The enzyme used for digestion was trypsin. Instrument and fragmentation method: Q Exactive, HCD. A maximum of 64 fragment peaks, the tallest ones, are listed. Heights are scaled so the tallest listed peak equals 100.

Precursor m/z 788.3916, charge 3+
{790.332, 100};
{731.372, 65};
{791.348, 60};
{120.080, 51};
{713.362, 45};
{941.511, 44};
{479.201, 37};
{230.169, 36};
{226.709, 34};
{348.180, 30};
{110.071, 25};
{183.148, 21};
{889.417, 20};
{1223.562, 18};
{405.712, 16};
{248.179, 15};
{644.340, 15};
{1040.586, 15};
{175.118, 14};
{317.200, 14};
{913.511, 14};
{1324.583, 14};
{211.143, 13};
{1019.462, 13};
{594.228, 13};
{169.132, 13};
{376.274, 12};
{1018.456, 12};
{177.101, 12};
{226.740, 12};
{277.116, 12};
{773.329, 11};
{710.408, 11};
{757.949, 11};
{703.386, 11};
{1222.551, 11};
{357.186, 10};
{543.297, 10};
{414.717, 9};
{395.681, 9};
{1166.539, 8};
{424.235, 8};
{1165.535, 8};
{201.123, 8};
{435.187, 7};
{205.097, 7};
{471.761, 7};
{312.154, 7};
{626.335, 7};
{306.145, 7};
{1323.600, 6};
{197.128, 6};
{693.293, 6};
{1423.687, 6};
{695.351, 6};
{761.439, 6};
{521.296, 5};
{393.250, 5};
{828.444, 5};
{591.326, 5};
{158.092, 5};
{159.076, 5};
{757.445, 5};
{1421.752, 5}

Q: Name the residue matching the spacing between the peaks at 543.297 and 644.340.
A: The two peaks differ by 101.043; this matches threonine (T), residue mass 101.048.

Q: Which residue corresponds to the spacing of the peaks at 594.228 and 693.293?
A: Difference 99.065, in line with valine (V) (residue mass 99.068).

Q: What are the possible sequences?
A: [TMT6plex]-SPETSPIVTGFEVPVDC[Carbamidomethyl]SGR, probability 0.99

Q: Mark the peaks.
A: y1+ 175.118, y4+ 479.201, y5+ 594.228, y6+ 693.293, y7+ 790.332, y7++ 395.681, y8+ 889.417, y9+ 1018.456, y10+ 1165.535, y11+ 1222.551, y12+ 1323.600, b1+ 317.200, b3+ 543.297, b4+ 644.340, b5+ 731.372, b6+ 828.444, b7+ 941.511, b8+ 1040.586, y1-NH3+ 158.092, y7-NH3+ 773.329, b4-H2O+ 626.335, b5-H2O+ 713.362, a5+ 703.386, a7+ 913.511, int(TG) 159.076, int(VP-CO) 169.132, int(GF-CO) 177.101, int(PI-CO) 183.148, int(VP) 197.128, int(VT) 201.123, int(GF) 205.097, int(PI) 211.143, int(FE) 277.116, int(TGF) 306.145, int(PVD) 312.154, int(TGFE) 435.187, immonium F 120.080, tag ion 230.169, y7+ 13C 791.348, y9+ 13C 1019.462, y10+ 13C 1166.539

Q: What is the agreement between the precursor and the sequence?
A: The calculated m/z equals 788.3965; accordingly, the error equals -6.3 ppm.

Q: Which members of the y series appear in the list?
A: y1, y4, y5, y6, y7, y8, y9, y10, y11 and y12.

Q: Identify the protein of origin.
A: Uncharacterized protein At2g46100 (O82358), residues 80 to 99; it is shared, with other genes numbering 1.

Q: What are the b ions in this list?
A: b1, b3, b4, b5, b6, b7 and b8.